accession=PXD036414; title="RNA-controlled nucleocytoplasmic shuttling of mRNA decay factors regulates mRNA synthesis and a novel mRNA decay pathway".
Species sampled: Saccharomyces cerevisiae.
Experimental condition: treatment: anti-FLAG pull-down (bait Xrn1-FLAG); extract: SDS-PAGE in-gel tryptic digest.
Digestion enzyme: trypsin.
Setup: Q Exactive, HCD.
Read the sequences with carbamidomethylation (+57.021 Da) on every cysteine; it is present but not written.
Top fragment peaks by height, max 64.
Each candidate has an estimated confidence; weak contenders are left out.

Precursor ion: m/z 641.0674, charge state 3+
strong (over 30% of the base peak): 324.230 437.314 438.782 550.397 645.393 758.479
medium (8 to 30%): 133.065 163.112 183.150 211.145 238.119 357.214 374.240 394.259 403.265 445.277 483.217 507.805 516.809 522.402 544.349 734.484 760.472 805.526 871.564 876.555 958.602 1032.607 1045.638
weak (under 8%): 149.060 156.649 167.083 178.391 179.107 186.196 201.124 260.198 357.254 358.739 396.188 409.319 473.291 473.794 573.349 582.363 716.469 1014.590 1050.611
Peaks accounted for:
- 260.198: y2
- 374.240: y3
- 445.277: y4
- 544.349: y5
- 645.393: y6
- 758.479: y7
- 871.564: y8
- 958.602: y9
- 1045.638: y10
- 211.145: b2
- 324.230: b3
- 437.314: b4
- 550.397: b5
- 734.484: b7
- 805.526: b8
- 876.555: b9
- 1050.611: b11
- 357.214: y3-NH3
- 179.107: y3-NH3^2+
- 716.469: b7-H2O
- 1032.607: b11-H2O
- 183.150: a2
- 409.319: a4
- 522.402: a5
- 201.124: SI internal
Potential peptides:
* PIILIPSAASSILTVANIK (confident, 99%)
Molecular formula: C89H157N21O25
Theoretical neutral mass: 1920.1659 Da
Intensity explained: 73%
Bonds covered: 15 of 18
Protein match: Cell division control protein 73 (CDC73, Q06697)
Protein positions: 238-256
Protein's organism: Saccharomyces cerevisiae
Precursor neutral mass: 1920.180 Da
Peptide ends: one end was not made by the enzyme
Residues whose order the peaks leave open: P1-I2, P6-S7, I18-K19